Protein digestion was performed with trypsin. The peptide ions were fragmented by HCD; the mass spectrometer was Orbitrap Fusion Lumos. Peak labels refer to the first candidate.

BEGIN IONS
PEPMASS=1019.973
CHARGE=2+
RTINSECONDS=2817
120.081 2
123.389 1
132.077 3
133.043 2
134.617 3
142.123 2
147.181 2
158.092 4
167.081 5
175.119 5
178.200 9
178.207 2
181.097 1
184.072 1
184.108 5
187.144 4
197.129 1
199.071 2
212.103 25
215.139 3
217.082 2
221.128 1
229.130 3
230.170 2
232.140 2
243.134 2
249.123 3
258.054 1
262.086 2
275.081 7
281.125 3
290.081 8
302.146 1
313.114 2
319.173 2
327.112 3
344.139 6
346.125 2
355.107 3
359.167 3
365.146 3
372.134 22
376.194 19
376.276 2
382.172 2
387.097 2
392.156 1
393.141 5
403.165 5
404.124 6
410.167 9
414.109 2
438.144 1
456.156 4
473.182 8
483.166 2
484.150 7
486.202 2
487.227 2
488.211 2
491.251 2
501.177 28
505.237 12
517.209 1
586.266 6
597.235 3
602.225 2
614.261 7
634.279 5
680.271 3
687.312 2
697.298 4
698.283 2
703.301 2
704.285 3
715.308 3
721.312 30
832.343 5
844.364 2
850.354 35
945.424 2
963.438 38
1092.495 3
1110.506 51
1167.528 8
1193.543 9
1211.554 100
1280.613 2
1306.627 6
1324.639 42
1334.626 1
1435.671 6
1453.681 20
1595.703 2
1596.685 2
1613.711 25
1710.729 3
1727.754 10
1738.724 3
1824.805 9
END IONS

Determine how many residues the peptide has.
18 residues in total.

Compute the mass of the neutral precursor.
The value is 2037.931 Da, the product of (m/z − 1.00728) and 2.

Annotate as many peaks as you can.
{"120.081": "F immonium", "133.043": "C(cam) immonium", "158.092": "y1-NH3", "175.119": "y1", "184.108": "int PN-CO", "187.144": "a2", "197.129": "b2-H2O", "199.071": "int ES-H2O", "212.103": "int PN", "215.139": "b2", "217.082": "int ES", "221.128": "int TF-CO", "232.140": "y2", "243.134": "int EI", "249.123": "int TF", "262.086": "int C(cam)E-CO", "275.081": "int NC(cam)", "290.081": "int C(cam)E", "302.146": "y3-NH3", "319.173": "y3", "346.125": "int ESE", "359.167": "y4-NH3", "372.134": "int PNC(cam)", "376.194": "y4", "403.165": "int C(cam)EI", "404.124": "int NC(cam)E", "473.182": "int TPNC(cam)", "487.227": "y5-H2O", "488.211": "y5-NH3", "491.251": "int EITF", "501.177": "int PNC(cam)E", "505.237": "y5", "517.209": "int NC(cam)EI", "586.266": "b5", "614.261": "int PNC(cam)EI", "634.279": "y6", "687.312": "a6", "697.298": "b6-H2O", "698.283": "b6-NH3", "703.301": "y7-H2O", "704.285": "y7-NH3", "715.308": "b6", "721.312": "y7", "832.343": "y8-H2O", "850.354": "y8", "945.424": "y9-H2O", "963.438": "y9", "1092.495": "y10-H2O", "1110.506": "y10", "1193.543": "y11-H2O", "1211.554": "y11", "1306.627": "y12-H2O", "1324.639": "y12", "1435.671": "y13-H2O", "1453.681": "y13", "1595.703": "y14-H2O", "1596.685": "y14-NH3", "1613.711": "y14", "1710.729": "y15-NH3", "1727.754": "y15", "1824.805": "y16"}

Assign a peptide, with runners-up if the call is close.
LTPNC(cam)EITFIESEEGSGR, 99%

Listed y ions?
y1, y2, y3, y4, y5, y6, y7, y8, y9, y10, y11, y12, y13, y14, y15 and y16.